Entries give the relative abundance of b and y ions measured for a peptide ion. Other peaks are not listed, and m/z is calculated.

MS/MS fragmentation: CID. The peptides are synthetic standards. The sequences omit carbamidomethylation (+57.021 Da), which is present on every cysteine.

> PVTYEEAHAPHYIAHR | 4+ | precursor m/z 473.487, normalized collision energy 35
* 175.119: 3 <y1>
* 197.128: 5 <b2>
* 248.653: 4 <y4^2>
* 298.176: 2 <b3>
* 312.178: 2 <y2>
* 330.185: 11 <y5^2>
* 367.862: 6 <y9^3>
* 383.215: 17 <y3>
* 391.541: 12 <y10^3>
* 398.714: 3 <y6^2>
* 411.528: 7 <b11^3>
* 434.555: 4 <y11^3>
* 447.241: 4 <y7^2>
* 461.239: 8 <b4>
* 464.214: 23 <b8^2>
* 465.882: 8 <b12^3>
* 482.759: 4 <y8^2>
* 496.299: 12 <y4>
* 499.733: 1 <b9^2>
* 503.577: 3 <b13^3>
* 531.923: 8 <y13^3>
* 548.259: 2 <b10^2>
* 551.289: 8 <y9^2>
* 565.606: 100 <y14^3>
* 572.943: 5 <b15^3>
* 586.807: 6 <y10^2>
* 590.282: 2 <b5>
* 598.629: 16 <y15^3>
* 616.788: 27 <b11^2>
* 651.329: 6 <y11^2>
* 659.362: 7 <y5>
* 698.320: 3 <b12^2>
* 715.850: 14 <y12^2>
* 719.325: 5 <b6>
* 790.362: 2 <b7>
* 797.381: 3 <y13^2>
* 893.474: 2 <y7>

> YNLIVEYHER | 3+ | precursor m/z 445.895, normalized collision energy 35
* 278.114: 23 <b2>
* 302.646: 5 <y4^2>
* 367.167: 3 <y5^2>
* 391.198: 7 <b3>
* 416.701: 58 <y6^2>
* 473.243: 41 <y7^2>
* 504.282: 1 <b4>
* 529.785: 100 <y8^2>
* 586.807: 13 <y9^2>
* 604.284: 3 <y4>
* 733.326: 4 <y5>
* 832.395: 3 <y6>

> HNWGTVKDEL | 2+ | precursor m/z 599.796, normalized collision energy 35
* 252.109: 58 <b2>
* 261.145: 3 <y2>
* 298.632: 1 <b5^2>
* 352.695: 3 <y6^2>
* 376.171: 8 <y3>
* 381.206: 2 <y7^2>
* 412.214: 3 <b7^2>
* 438.188: 22 <b3>
* 469.728: 67 <b8^2>
* 474.245: 2 <y8^2>
* 495.210: 8 <b4>
* 504.266: 42 <y4>
* 531.267: 5 <y9^2>
* 534.249: 100 <b9^2>
* 603.335: 3 <y5>
* 695.326: 70 <b6>
* 704.383: 9 <y6>
* 761.404: 49 <y7>
* 823.421: 28 <b7>
* 938.448: 16 <b8>
* 947.483: 84 <y8>
* 1061.526: 47 <y9>
* 1067.490: 2 <b9>